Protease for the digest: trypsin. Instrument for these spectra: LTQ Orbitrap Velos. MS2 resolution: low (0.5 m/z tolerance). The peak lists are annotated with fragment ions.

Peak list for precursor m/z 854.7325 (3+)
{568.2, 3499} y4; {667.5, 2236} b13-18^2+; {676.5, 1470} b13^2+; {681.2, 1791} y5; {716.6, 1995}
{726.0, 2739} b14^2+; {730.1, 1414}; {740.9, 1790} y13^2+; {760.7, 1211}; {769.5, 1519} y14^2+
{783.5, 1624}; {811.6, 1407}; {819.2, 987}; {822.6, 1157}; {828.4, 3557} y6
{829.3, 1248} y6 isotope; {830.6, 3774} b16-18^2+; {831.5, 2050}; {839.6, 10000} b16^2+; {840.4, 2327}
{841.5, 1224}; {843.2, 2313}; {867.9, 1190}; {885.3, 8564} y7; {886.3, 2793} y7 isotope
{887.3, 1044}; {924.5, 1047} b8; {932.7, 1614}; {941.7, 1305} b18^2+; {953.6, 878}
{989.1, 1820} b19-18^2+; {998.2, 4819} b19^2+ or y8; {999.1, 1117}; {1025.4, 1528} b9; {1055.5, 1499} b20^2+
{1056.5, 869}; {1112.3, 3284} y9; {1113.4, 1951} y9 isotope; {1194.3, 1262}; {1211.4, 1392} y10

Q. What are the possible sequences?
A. KFAADYDLTGPTAVNLGFIDC[Methylthio]ER 0.90